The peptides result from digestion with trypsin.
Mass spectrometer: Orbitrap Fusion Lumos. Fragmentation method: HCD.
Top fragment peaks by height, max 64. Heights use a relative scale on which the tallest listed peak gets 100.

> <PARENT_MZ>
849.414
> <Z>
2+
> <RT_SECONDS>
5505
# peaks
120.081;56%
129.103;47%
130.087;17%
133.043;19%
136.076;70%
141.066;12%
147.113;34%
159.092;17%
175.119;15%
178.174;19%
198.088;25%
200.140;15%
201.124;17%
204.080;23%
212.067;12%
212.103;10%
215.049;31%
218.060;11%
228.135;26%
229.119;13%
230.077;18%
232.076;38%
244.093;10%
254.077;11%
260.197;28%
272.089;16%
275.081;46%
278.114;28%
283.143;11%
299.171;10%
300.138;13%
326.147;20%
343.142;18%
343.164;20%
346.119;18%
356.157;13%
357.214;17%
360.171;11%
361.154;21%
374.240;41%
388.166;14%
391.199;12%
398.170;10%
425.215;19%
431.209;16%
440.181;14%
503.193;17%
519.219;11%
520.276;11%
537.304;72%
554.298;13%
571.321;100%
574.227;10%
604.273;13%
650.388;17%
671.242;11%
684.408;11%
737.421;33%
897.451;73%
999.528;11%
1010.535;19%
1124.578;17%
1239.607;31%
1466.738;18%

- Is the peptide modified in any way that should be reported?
  Yes; carbamidomethylation on C2 and carbamidomethylation on C9.

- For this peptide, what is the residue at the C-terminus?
  Lysine [K].

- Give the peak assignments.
  129.103  y1-H2O
130.087  y1-NH3
133.043  imm C(cam)
136.076  imm Y
147.113  y1
200.140  internal-NI-CO
201.124  internal-SI
204.080  a2
218.060  internal-C[Carbamidomethyl]G
228.135  internal-NI
229.119  internal-LD
230.077  internal-DN
232.076  b2
260.197  y2
275.081  internal-C[Carbamidomethyl]GG
278.114  internal-YN
343.142  internal-IC[Carbamidomethyl]S-H2O
343.164  internal-LDN
346.119  b4
357.214  y3-NH3
361.154  internal-IC[Carbamidomethyl]S
374.240  y3
388.166  internal-NIC[Carbamidomethyl]
391.199  internal-IYN
503.193  internal-DNIC[Carbamidomethyl]
520.276  y4-NH3
537.304  y4
574.227  b6
650.388  y5
671.242  b7-NH3
737.421  y6
897.451  y7
1010.535  y8
1124.578  y9
1239.607  y10
1466.738  y13

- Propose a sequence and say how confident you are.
  1. AC[Carbamidomethyl]GGLDNIC[Carbamidomethyl]SIYNLK	very likely, 90%